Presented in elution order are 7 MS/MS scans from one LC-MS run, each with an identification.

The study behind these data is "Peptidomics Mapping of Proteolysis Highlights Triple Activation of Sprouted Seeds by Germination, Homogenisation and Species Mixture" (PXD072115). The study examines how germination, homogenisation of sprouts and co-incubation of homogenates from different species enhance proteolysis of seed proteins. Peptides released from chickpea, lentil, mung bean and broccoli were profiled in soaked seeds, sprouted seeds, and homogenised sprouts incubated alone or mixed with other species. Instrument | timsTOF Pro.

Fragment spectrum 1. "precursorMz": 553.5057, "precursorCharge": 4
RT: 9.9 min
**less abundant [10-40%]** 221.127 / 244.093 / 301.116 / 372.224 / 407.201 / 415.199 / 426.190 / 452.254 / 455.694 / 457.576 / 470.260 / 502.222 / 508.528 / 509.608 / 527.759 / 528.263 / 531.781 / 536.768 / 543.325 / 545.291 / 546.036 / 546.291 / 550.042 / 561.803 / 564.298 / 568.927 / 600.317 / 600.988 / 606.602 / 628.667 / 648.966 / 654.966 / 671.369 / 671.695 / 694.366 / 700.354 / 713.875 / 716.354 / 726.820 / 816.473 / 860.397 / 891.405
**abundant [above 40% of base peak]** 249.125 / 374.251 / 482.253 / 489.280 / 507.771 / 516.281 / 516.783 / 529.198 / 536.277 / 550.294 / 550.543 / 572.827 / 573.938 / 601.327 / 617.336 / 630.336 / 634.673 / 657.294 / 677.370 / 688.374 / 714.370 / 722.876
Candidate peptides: {"TFENPGLTGHHEPHKHGDNS": "90%"}
What each peak is: 529.198 y5, 657.294 y6, 891.405 y8, 726.820 y13 2+, 860.397 y16 2+, 573.938 y16 3+, 654.966 y18 3+, 249.125 b2, 527.759 b10 2+, 502.222 y9-NH3 2+, 221.127 a2, 528.263 b10 2+ isotope

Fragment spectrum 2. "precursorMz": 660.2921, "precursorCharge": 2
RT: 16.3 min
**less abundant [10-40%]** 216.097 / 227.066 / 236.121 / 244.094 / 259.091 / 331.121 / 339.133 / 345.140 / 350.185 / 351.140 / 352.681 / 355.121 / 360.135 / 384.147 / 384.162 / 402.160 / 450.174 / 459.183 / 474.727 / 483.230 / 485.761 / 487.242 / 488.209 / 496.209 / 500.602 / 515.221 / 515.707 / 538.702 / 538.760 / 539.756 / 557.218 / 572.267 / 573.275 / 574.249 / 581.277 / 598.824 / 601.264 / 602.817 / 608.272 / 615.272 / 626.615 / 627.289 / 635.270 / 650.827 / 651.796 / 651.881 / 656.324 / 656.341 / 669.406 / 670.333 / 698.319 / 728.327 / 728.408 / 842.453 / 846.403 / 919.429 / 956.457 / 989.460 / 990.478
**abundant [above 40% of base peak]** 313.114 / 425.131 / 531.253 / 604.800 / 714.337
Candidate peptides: {"NESAGFVGHETAT": "99%"}
What each peak is: 615.272 y6, 714.337 y7, 989.460 y10, 538.760 y11 2+, 244.094 b2, 331.121 b3, 402.160 b4, 459.183 b5, 227.066 b2-NH3, 313.114 b3-H2O, 384.147 b4-H2O, 216.097 a2, 651.796 parent-NH3 2+, 345.140 int. ESAG

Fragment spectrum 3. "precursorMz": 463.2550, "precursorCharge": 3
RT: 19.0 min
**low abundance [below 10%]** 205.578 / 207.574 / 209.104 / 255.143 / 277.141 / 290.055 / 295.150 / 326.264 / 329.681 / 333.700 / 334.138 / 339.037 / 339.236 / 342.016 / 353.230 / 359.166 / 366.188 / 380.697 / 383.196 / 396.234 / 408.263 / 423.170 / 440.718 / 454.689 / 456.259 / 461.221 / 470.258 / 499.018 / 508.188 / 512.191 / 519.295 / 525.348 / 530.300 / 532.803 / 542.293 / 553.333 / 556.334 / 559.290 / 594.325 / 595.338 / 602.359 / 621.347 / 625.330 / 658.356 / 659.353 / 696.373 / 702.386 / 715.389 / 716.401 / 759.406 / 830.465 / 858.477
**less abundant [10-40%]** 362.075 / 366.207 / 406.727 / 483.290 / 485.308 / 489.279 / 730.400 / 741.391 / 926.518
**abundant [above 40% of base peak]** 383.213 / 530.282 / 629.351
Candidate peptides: {"FGEKPVTVFAHR": "99%"}
What each peak is: 383.213 y3, 530.282 y4, 629.351 y5, 730.400 y6, 926.518 y8, 334.138 b3, 559.290 b5, 658.356 b6, 329.681 b6 2+, 759.406 b7, 858.477 b8, 295.150 y2-NH3, 366.188 y3-NH3, 406.727 y7-NH3 2+, 519.295 y9-NH3 2+, 741.391 b7-H2O, 209.104 int. AH

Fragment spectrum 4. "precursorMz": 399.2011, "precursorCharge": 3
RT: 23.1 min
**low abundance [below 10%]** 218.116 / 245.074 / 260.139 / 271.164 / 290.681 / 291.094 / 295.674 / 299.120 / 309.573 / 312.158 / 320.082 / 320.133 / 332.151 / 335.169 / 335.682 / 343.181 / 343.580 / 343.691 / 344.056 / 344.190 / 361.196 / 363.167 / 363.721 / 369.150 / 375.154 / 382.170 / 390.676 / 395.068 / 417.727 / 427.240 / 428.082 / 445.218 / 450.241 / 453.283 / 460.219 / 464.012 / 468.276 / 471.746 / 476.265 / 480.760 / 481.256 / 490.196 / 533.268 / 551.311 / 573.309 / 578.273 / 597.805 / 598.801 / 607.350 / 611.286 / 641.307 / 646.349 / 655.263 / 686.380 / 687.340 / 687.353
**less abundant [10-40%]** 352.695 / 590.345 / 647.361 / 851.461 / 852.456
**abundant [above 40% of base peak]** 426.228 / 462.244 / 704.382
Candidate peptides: {"DEVFGGKTWR with an M+1 precursor": "99%"}
What each peak is: 361.196 y2, 462.244 y3, 590.345 y4, 295.674 y4 2+, 647.361 y5, 704.382 y6, 352.695 y6 2+, 426.228 y7 2+, 245.074 b2, 445.218 y3-NH3, 573.309 y4-NH3, 686.380 y6-H2O, 687.353 y6-NH3, 343.691 y6-H2O 2+, 344.190 int. GGKT

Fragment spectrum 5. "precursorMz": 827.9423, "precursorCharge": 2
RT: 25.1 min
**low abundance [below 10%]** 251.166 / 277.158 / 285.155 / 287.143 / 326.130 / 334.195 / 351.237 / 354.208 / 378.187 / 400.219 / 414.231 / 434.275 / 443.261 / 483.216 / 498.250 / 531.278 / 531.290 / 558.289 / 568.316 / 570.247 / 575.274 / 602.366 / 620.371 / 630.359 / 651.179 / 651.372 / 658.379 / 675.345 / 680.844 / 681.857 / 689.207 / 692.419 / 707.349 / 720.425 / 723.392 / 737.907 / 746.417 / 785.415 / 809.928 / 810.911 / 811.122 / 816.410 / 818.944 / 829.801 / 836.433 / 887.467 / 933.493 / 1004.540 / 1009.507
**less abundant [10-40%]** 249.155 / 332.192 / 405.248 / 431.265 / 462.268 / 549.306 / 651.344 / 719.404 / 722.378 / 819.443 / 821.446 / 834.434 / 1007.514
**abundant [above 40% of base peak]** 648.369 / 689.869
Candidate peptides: {"YLKGSVADVAGYVGQK": "99%"}
What each peak is: 332.192 y3, 431.265 y4, 651.344 y6, 722.378 y7, 821.446 y8, 1007.514 y10, 689.869 y14 2+, 746.417 y15 2+, 277.158 b2, 405.248 b3, 462.268 b4, 549.306 b5, 648.369 b6, 719.404 b7, 834.434 b8, 933.493 b9, 1004.540 b10, 531.290 b11 2+, 414.231 y4-NH3, 737.907 y15-NH3 2+, 630.359 b6-H2O, 816.410 b8-H2O, 681.857 b14-H2O 2+, 249.155 a2, 434.275 a4, 620.371 a6, 818.944 parent-H2O 2+, 819.443 parent-NH3 2+, 285.155 int. VGQ

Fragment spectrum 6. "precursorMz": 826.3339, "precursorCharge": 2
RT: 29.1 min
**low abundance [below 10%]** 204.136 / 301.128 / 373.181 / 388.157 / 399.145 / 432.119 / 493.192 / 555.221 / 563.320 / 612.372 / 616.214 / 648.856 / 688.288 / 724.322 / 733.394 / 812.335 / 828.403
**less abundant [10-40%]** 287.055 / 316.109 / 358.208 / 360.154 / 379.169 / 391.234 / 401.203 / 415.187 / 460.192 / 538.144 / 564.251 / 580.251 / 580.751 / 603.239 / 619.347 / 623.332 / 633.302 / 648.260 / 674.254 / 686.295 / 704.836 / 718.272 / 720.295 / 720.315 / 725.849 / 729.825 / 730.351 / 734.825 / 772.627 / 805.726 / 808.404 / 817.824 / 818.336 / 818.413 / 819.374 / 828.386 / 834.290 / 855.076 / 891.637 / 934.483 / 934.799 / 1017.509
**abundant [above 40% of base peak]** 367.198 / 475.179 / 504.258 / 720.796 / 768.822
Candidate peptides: {"DPFDQDDWEHYGK": "99%"}
What each peak is: 204.136 y2, 367.198 y3, 504.258 y4, 633.302 y5, 819.374 y6, 720.295 y11 2+, 768.822 y12 2+, 360.154 b3, 475.179 b4, 603.239 b5, 718.272 b6, 580.251 y9-H2O 2+, 817.824 parent-NH3 2+, 301.128 int. HY, 580.751 y9-H2O 2+ isotope, 720.796 y11 2+ isotope

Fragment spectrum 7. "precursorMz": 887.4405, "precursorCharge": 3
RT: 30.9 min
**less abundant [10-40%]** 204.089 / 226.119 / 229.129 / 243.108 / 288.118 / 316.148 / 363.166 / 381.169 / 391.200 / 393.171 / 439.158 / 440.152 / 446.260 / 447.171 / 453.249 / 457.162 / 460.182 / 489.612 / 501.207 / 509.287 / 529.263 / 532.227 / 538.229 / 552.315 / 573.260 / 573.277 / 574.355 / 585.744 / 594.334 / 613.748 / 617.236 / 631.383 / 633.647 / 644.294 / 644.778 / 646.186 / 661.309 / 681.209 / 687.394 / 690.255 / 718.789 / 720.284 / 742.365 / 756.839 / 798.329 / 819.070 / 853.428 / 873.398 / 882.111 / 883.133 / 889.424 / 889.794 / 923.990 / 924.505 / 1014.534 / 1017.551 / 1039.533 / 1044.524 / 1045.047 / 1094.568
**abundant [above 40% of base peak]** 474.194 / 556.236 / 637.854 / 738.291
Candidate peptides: {"SSGNQVDQGGGSNVVSGIGETVGKLGEK": "90%"}
What each peak is: 446.260 y4, 574.355 y5, 631.383 y6, 1017.551 y10, 509.287 y10 2+, 594.334 y12 2+, 637.854 y13 2+, 687.394 y14 2+, 1044.524 y22 2+, 474.194 b5, 573.260 b6, 316.148 y3-NH3, 457.162 b5-NH3, 556.236 b6-NH3, 798.329 b8-H2O, 243.108 int. QGG, 288.118 int. GET